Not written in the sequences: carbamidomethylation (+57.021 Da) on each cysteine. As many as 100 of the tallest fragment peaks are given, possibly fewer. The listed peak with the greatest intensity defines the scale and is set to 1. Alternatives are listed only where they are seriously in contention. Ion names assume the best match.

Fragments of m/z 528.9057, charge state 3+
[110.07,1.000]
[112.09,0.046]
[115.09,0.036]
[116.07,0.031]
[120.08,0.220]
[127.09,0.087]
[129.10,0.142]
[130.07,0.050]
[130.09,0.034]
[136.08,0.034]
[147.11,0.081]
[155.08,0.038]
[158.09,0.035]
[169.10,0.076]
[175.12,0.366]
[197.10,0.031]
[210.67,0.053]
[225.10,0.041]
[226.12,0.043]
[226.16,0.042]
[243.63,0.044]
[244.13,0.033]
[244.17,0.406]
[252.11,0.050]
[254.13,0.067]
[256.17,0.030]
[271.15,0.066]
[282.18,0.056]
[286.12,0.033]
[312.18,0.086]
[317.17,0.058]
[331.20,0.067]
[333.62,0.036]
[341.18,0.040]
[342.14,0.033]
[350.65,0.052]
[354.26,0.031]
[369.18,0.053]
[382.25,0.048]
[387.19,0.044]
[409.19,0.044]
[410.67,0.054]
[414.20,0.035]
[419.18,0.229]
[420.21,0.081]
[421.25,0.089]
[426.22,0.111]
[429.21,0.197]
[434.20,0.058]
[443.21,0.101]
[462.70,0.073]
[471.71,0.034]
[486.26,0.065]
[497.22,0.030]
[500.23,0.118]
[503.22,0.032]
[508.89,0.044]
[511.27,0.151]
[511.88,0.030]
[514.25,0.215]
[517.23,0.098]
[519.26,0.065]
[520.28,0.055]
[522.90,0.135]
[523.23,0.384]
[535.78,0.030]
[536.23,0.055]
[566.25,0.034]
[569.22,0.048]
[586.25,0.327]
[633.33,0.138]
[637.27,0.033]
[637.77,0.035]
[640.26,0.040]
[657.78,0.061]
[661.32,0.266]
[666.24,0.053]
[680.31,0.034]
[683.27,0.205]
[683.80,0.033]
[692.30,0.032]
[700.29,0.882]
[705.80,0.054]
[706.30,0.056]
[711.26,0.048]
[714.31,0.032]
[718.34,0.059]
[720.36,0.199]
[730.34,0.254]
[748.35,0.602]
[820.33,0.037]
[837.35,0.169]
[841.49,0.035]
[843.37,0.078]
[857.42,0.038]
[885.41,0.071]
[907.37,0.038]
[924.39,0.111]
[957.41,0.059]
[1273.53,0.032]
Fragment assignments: y1+ at 175.12; y2+ at 312.18; y3+ at 426.22; y4+ at 586.25; y5+ at 700.29; y5++ at 350.65; y6+ at 837.35; y6++ at 419.18; y7+ at 924.39; y7++ at 462.70; y8++ at 536.23; y10++ at 657.78; b2+ at 271.15; b4+ at 514.25; b5+ at 661.32; b6+ at 748.35; b7+ at 885.41; b7++ at 443.21; b8++ at 500.23; b10+ at 1273.53; b10++ at 637.27; b11++ at 705.80; y1-NH3+ at 158.09; y3-NH3+ at 409.19; y4-NH3+ at 569.22; y5-NH3+ at 683.27; y5-NH3++ at 342.14; y6-NH3+ at 820.33; y6-NH3++ at 410.67; y7-NH3+ at 907.37; b2-NH3+ at 254.13; b4-NH3+ at 497.22; b6-H2O+ at 730.34; b7-H2O++ at 434.20; a5+ at 633.33; a6+ at 720.36; a7+ at 857.42; prec-H2O+++ at 522.90; prec-NH3+++ at 523.23; internal SH-CO at 197.10; internal SH at 225.10; internal HN at 252.11; imm H at 110.07; imm R-NH3 at 112.09; imm F at 120.08; b10++ isotope at 637.77; b11++ isotope at 706.30
Proposed peptide: NRGWFSHNCNHR
Certainty: confident, 99%
Modified residues: only the fixed ones
Calculated mass: 1583.6913 Da
Share of listed intensity explained: 69%

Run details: This one is from Homo sapiens. Sample conditions: material: stimulated saliva; extract: LysC and trypsin digest; method: nano-LC C18 reversed phase, Q Exactive HF, top12 DDA HCD. Proteins were proteolysed with trypsin. Frag. method: HCD.